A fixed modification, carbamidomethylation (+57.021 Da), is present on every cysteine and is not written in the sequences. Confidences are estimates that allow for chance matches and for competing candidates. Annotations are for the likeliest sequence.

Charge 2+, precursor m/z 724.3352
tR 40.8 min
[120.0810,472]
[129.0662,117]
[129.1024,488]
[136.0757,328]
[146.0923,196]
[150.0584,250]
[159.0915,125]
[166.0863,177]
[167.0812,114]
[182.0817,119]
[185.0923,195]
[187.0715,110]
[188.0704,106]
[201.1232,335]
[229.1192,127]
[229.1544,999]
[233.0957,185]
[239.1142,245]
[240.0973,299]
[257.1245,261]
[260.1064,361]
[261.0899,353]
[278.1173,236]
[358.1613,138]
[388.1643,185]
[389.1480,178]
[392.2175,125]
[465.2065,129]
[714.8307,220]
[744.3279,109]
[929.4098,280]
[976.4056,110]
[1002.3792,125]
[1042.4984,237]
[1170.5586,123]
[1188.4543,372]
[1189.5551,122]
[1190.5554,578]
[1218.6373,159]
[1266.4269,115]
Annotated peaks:
* 150.0584 = y1
* 159.0915 = immonium W
* 260.1064 = y2-H2O
* 261.0899 = y2-NH3
* 278.1173 = y2
* 388.1643 = y3-H2O
* 389.1480 = y3-NH3
* 465.2065 = b8++
* 744.3279 = b6
* 929.4098 = b8
* 1042.4984 = b9
* 1170.5586 = b10
Plausible peptides: {"NKWDAENAIQQM": "probable"}
Modifications: none | Elemental formula: C61H94N18O21S | Calculated mass: 1446.6562 Da | Precursor error: -0.2 ppm | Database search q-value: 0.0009 | Order not shown by the fragments: N1-E6, N7-A8

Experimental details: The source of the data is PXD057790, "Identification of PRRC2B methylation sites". The sample originates from Homo sapiens. Proteins were digested with chymotrypsin. The measurements used Q Exactive as the mass spectrometer and HCD for fragmentation.